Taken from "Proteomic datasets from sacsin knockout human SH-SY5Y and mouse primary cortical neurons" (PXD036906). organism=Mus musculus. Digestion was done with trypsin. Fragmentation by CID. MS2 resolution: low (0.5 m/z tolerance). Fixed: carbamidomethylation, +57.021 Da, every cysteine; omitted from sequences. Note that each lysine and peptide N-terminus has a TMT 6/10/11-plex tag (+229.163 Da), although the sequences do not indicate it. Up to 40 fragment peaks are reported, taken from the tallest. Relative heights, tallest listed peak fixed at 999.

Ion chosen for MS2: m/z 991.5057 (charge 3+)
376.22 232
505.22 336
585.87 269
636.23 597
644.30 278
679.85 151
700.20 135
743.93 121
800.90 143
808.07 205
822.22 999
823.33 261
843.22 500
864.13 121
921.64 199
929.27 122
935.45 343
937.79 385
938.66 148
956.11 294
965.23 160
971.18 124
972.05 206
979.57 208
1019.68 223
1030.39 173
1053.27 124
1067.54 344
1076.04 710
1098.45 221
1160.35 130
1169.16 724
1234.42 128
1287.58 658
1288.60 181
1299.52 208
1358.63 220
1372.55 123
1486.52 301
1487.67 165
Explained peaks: y1 = 376.22 | y2 = 505.22 | y3 = 636.23 | b10^2 = 644.30 | b11^2 = 679.85 | b4 = 700.20 | b12^2 or y9^2 = 743.93 | b13^2 = 800.90 | y10^2 = 808.07 | y4 = 822.22 | y4 13C = 823.33 | y11^2 = 843.22 | y13^2 = 921.64 | y5 = 935.45 | b15^2 = 937.79 | y14^2 = 972.05 | b16^2 = 1019.68 | b7 = 1030.39 | b17^2 = 1076.04 | y6 = 1098.45 | b18^2 = 1169.16 | b19^2 = 1234.42 | b10 = 1287.58 | b10 13C = 1288.60 | b20^2 = 1299.52 | b11 = 1358.63 | y8 = 1372.55 | y9 = 1486.52 | y9 13C = 1487.67
Suggested sequence: LPFLDSQTGVAQNNCYIWMEK [0.99]
Monoisotopic mass: 2971.4978 Da
Mass error: -0.8 ppm
Share of listed intensity explained: 82%
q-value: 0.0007
Order not fixed by the main ion series: L1-L4, D5-Q7, G9-V10, N14-C15